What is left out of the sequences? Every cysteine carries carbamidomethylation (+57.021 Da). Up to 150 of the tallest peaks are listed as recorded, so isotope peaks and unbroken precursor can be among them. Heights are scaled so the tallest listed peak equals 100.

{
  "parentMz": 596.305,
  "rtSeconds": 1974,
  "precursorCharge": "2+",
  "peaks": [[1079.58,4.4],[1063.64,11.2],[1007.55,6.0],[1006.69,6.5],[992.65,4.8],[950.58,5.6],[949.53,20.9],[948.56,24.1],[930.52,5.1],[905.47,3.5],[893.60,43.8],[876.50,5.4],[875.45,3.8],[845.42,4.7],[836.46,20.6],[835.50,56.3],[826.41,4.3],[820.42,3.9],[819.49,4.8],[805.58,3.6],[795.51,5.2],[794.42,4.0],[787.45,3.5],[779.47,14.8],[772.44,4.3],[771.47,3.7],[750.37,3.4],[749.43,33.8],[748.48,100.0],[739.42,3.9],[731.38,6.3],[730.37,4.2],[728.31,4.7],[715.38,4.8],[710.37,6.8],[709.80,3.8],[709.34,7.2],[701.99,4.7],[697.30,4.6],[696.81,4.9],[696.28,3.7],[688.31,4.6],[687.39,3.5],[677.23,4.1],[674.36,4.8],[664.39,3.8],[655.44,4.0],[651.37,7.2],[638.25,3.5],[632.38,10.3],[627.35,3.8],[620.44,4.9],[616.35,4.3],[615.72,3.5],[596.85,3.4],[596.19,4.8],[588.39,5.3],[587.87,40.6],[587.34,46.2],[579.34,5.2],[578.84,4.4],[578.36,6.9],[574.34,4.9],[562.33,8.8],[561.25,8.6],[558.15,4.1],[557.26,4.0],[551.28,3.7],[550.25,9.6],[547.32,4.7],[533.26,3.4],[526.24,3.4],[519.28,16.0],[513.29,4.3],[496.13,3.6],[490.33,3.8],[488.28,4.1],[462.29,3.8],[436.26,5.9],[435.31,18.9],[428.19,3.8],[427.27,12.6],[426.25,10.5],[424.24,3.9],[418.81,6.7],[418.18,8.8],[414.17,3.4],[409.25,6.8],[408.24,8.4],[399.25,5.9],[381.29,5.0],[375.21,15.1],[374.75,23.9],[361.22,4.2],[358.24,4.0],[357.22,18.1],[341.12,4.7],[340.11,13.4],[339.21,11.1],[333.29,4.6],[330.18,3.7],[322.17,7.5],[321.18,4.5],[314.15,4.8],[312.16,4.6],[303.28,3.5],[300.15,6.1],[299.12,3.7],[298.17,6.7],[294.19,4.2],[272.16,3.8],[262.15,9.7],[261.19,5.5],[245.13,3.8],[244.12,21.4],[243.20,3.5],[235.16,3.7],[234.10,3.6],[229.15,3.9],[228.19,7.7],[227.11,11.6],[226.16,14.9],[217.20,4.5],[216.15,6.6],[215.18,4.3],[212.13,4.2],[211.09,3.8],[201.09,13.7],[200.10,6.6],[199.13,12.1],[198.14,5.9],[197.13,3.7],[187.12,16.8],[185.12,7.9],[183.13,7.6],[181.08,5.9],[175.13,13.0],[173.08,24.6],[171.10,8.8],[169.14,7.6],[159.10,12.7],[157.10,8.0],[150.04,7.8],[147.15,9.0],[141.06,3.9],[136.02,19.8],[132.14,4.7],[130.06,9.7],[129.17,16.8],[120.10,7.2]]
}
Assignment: QDLSPTDLFR, 99%
PTMs: none
Theoretical neutral mass: 1190.5932 Da
Cleavages seen: 9 of 9
Source protein: Nitroreductase (Nmar_1011, A9A3H5)
Species: Nitrosopumilus maritimus
Peak identities: 120.10 [imm(F)]; 157.10 [y1-H2O]; 175.13 [y1]; 216.15 [a2]; 226.16 [b2-H2O]; 244.12 [b2]; 322.17 [y2]; 339.21 [b3-H2O]; 340.11 [b3-NH3]; 357.22 [b3]; 358.24 [b3 iso1]; 374.75 [y6++]; 418.18 [y7++ or y3-NH3]; 426.25 [b4-H2O]; 427.27 [b4-NH3]; 428.19 [b4-NH3 iso1]; 435.31 [y3]; 436.26 [y3 iso1]; 533.26 [y4-NH3]; 550.25 [y4]; 551.28 [y4 iso1]; 587.34 [p-H2O++]; 651.37 [y5]; 731.38 [y6-NH3]; 748.48 [y6]; 749.43 [y6 iso1]; 835.50 [y7]; 836.46 [y7 iso1]; 930.52 [y8-H2O]; 948.56 [y8]; 1063.64 [y9]

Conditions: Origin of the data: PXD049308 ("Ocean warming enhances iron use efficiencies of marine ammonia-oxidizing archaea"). The sample was prepared from Nitrosopumilus maritimus SCM1. Experimental condition: strain: SCM1; material: whole cells; medium: trace metal clean medium with 1 mM ammonia. Enzyme used for proteolysis: trypsin. Instrument: Orbitrap Fusion. Fragments were measured at unit resolution, so match them within 0.5 m/z.